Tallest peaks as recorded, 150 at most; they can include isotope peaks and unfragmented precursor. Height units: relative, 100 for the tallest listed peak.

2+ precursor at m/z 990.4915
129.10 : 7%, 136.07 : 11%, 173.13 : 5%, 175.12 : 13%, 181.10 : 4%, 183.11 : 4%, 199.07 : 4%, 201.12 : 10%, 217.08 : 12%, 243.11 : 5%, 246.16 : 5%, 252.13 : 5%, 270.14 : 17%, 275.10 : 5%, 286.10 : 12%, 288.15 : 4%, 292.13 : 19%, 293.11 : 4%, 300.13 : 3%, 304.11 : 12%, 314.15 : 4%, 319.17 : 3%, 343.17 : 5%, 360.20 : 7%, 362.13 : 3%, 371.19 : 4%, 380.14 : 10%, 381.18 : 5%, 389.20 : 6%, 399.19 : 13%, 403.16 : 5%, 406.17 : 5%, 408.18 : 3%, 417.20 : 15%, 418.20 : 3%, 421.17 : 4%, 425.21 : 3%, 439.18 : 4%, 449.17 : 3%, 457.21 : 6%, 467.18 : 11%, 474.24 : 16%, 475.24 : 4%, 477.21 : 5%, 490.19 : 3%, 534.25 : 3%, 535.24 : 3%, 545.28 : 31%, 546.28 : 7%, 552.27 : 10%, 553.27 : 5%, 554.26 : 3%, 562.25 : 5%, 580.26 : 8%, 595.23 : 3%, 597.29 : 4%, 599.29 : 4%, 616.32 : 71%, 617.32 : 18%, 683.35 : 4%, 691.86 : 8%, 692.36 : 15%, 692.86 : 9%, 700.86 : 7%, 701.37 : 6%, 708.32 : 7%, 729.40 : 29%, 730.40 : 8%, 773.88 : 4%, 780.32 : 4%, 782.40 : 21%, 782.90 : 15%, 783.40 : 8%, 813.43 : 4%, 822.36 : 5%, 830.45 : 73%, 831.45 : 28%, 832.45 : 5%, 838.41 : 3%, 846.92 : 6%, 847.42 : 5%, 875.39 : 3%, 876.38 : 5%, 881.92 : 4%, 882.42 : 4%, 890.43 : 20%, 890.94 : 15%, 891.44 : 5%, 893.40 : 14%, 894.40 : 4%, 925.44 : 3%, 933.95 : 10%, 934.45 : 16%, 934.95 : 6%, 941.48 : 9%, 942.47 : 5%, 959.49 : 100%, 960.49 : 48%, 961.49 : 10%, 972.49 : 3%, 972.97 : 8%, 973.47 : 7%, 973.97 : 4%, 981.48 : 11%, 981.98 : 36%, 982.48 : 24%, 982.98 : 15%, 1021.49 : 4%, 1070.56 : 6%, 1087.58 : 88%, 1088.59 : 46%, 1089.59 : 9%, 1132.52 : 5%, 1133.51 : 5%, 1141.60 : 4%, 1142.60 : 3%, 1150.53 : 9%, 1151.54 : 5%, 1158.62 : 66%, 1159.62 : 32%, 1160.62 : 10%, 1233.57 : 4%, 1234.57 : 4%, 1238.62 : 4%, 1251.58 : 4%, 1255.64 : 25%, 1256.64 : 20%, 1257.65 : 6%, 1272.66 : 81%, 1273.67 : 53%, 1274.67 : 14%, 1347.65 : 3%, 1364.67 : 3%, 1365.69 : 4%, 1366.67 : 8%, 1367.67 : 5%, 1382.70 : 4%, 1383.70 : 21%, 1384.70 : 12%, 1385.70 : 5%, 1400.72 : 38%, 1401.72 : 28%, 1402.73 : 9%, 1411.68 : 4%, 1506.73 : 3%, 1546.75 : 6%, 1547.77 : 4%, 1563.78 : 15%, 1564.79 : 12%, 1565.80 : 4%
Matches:
* LSSEYQNAKETIAANNAR (confidence 0.99)
Formula: C82H134N26O31 | Monoisotopic mass: 1978.9708 Da | Intensity explained: 94% | Backbone bonds with an ion: 17 of 17 | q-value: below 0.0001 | Neutral mass: 1978.968 Da | Order not fixed by the main ion series: none
Identified fragments:
136.07	imm Y
173.13	a2
175.12	y1
183.11	b2-18
199.07	internal SE-18
201.12	b2
217.08	internal SE
243.11	internal QN
246.16	y2
270.14	b3-18
275.10	internal EY-18
286.10	internal SSE-18
288.15	b3
292.13	internal YQ
293.11	internal EY
300.13	internal ANN
304.11	internal SSE
314.15	internal QNA
343.17	y3-17
360.20	y3
362.13	internal SEY-18
380.14	internal SEY
389.20	a4
399.19	b4-18
403.16	internal EYQ-18
406.17	internal YQN
417.20	b4
418.20	b4 isotope
421.17	internal EYQ
457.21	y4-17
467.18	internal SSEY
474.24	y4
475.24	y4 isotope
477.21	internal YQNA
545.28	y5
546.28	y5 isotope
552.27	a5
553.27	a5 isotope
562.25	b5-18
580.26	b5
599.29	y6-17
616.32	y6
617.32	y6 isotope
691.86	y13-18^2+
692.36	y13-17^2+
692.86	y13-17^2+ isotope
700.86	y13^2+
701.37	y13^2+ isotope
708.32	b6
729.40	y7
730.40	y7 isotope
773.88	y14-17^2+
782.40	y14^2+
782.90	y14^2+ isotope
783.40	y14^2+ 2nd isotope
813.43	y8-17
822.36	b7
830.45	y8
831.45	y8 isotope
832.45	y8 2nd isotope
838.41	y15-17^2+
846.92	y15^2+
847.42	y15^2+ isotope
875.39	b8-18
876.38	b8-17
881.92	y16-17^2+
882.42	y16-17^2+ isotope
890.43	y16^2+
890.94	y16^2+ isotope
891.44	y16^2+ 2nd isotope
893.40	b8
894.40	b8 isotope
925.44	y17-17^2+
933.95	y17^2+
934.45	y17^2+ isotope
934.95	y17^2+ 2nd isotope
941.48	y9-18
942.47	y9-17
959.49	y9
960.49	y9 isotope
961.49	y9 2nd isotope
981.48	parent-18^2+
981.98	parent-17^2+
982.48	parent-17^2+ isotope
982.98	parent-17^2+ 2nd isotope
1021.49	b9
1070.56	y10-17
1087.58	y10
1088.59	y10 isotope
1089.59	y10 2nd isotope
1132.52	b10-18
1141.60	y11-17
1142.60	y11-17 isotope
1150.53	b10
1151.54	b10 isotope
1158.62	y11
1159.62	y11 isotope
1160.62	y11 2nd isotope
1233.57	b11-18
1234.57	b11-18 isotope
1251.58	b11
1255.64	y12-17
1256.64	y12-17 isotope
1257.65	y12-17 2nd isotope
1272.66	y12
1273.67	y12 isotope
1274.67	y12 2nd isotope
1347.65	b12-17
1364.67	b12
1365.69	b12 isotope
1382.70	y13-18
1383.70	y13-17
1384.70	y13-17 isotope
1385.70	y13-17 2nd isotope
1400.72	y13
1401.72	y13 isotope
1402.73	y13 2nd isotope
1506.73	b14
1546.75	y14-17
1547.77	y14-17 isotope
1563.78	y14
1564.79	y14 isotope
1565.80	y14 2nd isotope

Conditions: Source organism: Prevotella intermedia ATCC 25611 = DSM 20706. Conditions of this sample: strain: ATCC 25611. Protease used: trypsin. The mass spectrometer used for acquisition was Orbitrap Fusion Lumos.